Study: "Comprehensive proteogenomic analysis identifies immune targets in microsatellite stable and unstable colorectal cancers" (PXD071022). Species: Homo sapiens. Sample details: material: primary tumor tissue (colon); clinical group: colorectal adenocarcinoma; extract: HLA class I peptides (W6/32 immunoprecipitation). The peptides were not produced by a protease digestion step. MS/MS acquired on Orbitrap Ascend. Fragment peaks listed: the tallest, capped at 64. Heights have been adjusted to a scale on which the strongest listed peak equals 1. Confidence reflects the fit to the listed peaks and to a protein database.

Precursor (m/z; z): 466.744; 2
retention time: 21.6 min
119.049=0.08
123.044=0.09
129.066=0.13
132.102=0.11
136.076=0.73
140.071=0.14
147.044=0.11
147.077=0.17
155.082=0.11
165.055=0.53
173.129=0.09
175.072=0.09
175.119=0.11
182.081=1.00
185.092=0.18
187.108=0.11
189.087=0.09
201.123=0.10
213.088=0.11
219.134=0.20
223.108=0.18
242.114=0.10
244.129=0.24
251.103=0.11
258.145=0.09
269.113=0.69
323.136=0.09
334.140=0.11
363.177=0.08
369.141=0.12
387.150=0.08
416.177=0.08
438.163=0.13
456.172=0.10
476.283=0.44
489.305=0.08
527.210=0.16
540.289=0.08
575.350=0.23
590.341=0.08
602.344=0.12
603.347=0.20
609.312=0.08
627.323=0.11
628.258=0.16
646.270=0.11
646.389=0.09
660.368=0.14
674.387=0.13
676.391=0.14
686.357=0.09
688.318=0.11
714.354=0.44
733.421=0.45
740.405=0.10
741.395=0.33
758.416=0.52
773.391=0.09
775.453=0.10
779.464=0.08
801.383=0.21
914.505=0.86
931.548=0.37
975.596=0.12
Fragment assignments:
132.102,y1
219.134,y2
758.416,y7
175.072,b2
714.354,b7
801.383,b8
201.123,y2-18
740.405,y7-18
741.395,y7-17
147.077,a2
244.129,a3
686.357,a7
773.391,a8
ID: SSPRASQSL
ID confidence: strong
Not ruled out: -
Modified residues: none | Monoisotopic mass: 931.4723 Da | Explained intensity: 21% | Protein match: Protein Lines homolog 1 (LINS1, Q8NG48) | Location: 618-626 | Protein's organism: Homo sapiens
Further peaks fit a co-eluting peptide: QASAVTVTR (2+, m/z 466.76): y1 175.119, y4 476.283, y5 575.350, y6 646.389, y7 733.421